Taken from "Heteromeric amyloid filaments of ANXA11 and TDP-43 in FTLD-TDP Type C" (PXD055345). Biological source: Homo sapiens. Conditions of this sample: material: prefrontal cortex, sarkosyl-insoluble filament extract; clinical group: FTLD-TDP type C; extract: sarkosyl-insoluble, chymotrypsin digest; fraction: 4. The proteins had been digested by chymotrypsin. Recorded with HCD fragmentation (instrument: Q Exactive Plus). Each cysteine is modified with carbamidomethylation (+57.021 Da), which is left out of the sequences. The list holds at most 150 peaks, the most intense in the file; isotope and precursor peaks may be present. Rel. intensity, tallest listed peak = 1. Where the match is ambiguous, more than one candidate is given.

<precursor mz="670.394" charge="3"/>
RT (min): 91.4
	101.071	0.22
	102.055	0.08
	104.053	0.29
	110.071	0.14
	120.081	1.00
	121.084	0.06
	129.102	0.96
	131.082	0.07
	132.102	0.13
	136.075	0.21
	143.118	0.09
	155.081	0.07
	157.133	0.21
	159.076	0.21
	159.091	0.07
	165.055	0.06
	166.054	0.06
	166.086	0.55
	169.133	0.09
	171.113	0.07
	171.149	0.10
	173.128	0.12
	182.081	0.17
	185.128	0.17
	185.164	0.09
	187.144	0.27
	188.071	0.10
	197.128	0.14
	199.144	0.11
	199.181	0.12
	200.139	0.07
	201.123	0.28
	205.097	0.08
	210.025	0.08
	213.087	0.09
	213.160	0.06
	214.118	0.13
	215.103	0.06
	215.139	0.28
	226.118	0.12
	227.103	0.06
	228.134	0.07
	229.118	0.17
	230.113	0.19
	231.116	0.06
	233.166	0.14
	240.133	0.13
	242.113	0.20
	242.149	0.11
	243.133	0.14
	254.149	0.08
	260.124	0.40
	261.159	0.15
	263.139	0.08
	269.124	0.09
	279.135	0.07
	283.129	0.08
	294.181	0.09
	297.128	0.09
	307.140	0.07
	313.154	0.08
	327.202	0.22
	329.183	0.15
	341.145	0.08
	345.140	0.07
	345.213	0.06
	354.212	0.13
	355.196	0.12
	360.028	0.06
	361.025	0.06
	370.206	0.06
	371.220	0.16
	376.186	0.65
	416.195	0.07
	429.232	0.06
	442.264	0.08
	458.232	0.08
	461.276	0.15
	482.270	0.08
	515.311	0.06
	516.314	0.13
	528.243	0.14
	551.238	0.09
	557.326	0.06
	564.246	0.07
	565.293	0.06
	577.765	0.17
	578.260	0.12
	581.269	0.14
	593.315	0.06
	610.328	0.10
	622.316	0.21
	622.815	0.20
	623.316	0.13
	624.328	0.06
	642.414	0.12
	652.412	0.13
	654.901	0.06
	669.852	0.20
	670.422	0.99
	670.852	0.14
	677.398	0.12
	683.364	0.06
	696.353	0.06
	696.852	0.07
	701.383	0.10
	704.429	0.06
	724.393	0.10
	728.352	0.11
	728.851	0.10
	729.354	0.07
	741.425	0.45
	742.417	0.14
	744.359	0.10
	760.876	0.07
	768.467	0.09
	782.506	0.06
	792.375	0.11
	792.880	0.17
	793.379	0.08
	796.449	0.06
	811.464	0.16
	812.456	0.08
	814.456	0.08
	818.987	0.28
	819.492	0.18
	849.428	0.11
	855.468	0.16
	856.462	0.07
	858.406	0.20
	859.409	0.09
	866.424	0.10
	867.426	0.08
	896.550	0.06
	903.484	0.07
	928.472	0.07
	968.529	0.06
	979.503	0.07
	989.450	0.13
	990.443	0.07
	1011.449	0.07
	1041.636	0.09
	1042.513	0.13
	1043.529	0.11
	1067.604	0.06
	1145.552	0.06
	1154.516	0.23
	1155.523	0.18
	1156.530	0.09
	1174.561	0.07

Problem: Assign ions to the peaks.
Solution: 101.071 imm(Q); 131.082 a2; 132.102 y1; 159.076 b2; 242.113 b3-H2O; 242.149 y2-H2O; 243.133 y2-NH3; 260.124 b3; 355.196 b4-H2O; 370.206 y3-H2O; 371.220 y6++; 516.314 y4; 654.901 y11++; 701.383 b7; 724.393 y6-NH3; 741.425 y6; 768.467 y13++; 796.449 b8-H2O; 818.987 y14++; 819.492 y14++ iso1; 855.468 y7; 1041.636 b10

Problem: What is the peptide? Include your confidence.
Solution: TGTITQVIKVLNPQKQQL - almost certain

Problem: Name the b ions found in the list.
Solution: b2, b3, b7 and b10.

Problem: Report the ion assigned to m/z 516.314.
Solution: At m/z 516.314 the ion is y4, which denotes the last 4 residues (KQQL), charge 1+.